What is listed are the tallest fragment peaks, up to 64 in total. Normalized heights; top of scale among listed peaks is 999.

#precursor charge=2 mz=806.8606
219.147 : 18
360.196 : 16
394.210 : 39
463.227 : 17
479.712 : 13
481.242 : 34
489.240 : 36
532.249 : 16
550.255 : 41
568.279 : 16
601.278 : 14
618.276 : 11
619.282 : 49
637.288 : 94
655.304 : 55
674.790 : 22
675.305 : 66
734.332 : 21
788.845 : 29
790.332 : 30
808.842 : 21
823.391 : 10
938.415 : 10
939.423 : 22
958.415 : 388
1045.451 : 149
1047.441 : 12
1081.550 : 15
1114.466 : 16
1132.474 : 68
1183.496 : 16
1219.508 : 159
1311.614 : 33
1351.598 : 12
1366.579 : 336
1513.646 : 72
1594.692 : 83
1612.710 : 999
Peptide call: VFFSSSPADGEEQGR [0.99]
Modifications: none
Chemical formula: C69H101N19O26
Mass error: -6.1 ppm
Bonds covered: 11 of 14
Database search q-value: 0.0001
Measured neutral mass: 1611.707 Da
Cleavage: one end was not made by the enzyme
Stretches of unproven order: P7-A8, Q13-R15
Matched peaks:
219.147 : 18 a2
360.196 : 16 y3
394.210 : 39 b3
463.227 : 17 b4-H2O
479.712 : 13 y9²⁺
481.242 : 34 b4
489.240 : 36 y4
532.249 : 16 n/a
550.255 : 41 b5-H2O
568.279 : 16 b5
601.278 : 14 n/a
618.276 : 11 y5
619.282 : 49 n/a
637.288 : 94 b6-H2O
655.304 : 55 b6
674.790 : 22 y13-H2O²⁺
675.305 : 66 y6
734.332 : 21 n/a
788.845 : 29 n/a
790.332 : 30 y7
808.842 : 21 n/a
823.391 : 10 b8
938.415 : 10 b9
939.423 : 22 n/a
958.415 : 388 y9
1045.451 : 149 y10
1047.441 : 12 n/a
1081.550 : 15 n/a
1114.466 : 16 y11-H2O
1132.474 : 68 y11
1183.496 : 16 n/a
1219.508 : 159 y12
1311.614 : 33 n/a
1351.598 : 12 n/a
1366.579 : 336 y13
1513.646 : 72 y14
1594.692 : 83 n/a
1612.710 : 999 precursor

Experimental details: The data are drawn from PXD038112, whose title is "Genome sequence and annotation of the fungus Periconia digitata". The analysed material came from Periconia digitata. Sample details: strain: Y3 (CNCM I-4278); material: mycelium. The peptides result from digestion with trypsin. MS used: timsTOF Pro.